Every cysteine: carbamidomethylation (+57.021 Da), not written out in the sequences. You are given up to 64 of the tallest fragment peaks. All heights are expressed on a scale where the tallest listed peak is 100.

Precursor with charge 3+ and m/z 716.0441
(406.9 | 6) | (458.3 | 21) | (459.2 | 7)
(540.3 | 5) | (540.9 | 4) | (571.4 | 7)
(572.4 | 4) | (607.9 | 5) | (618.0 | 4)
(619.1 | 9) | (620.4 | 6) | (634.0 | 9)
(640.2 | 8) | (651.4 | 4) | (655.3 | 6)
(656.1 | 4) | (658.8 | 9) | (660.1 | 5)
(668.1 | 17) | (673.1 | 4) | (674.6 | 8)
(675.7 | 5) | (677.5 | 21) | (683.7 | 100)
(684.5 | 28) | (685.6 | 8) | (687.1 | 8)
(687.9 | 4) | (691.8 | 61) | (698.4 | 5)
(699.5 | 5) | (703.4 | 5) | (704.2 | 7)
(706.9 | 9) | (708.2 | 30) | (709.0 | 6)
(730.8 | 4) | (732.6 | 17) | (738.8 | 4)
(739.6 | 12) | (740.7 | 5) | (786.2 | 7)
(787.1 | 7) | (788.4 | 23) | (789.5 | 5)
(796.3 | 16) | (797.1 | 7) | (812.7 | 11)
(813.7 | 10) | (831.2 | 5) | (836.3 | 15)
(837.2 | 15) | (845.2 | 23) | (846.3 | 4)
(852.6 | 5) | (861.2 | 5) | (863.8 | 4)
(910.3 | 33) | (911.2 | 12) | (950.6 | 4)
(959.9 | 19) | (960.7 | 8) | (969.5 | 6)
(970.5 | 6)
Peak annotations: 458.3 is y_3; 459.2 is y_3 iso1; 571.4 is y_4; 572.4 is y_4 iso1; 619.1 is b_12-H3PO4++; 668.1 is b_12++; 683.7 is prec-H3PO4+++; 708.2 is y_12++; 732.6 is b_6; 739.6 is b_14-H3PO4++; 786.2 is y_13++; 788.4 is b_14++; 796.3 is b_15-H3PO4++; 812.7 is y_6; 836.3 is b_15-H2O++ or y_14++; 845.2 is b_15++; 910.3 is y_15++; 959.9 is y_16++; 969.5 is b_9-H3PO4
Ranked matches:
- LDVFTRPAS[Phospho]PGLQLLPWR: very high, 99%
Chemical formula: C97H153N26O27P; Calculated monoisotopic mass: 2145.1136 Da; Protein: RelA-associated inhibitor (Ppp1r13l, Q5I1X5); Measured neutral mass: 2145.110 Da; Order not fixed by the main ion series: L1-D2, F4-T5, P7-L12, Q13-L14, P16-R18

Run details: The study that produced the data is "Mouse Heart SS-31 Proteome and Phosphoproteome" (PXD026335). The sample was prepared from Mus musculus. Sample details: material: heart; extract: phosphopeptide enrichment (Fe-IMAC); method: LTQ Orbitrap Velos, CID ion trap MS/MS. Digestion of the proteins employed trypsin. Peptide fragmentation: CID. Fragments were measured at unit resolution, so match them within 0.5 m/z.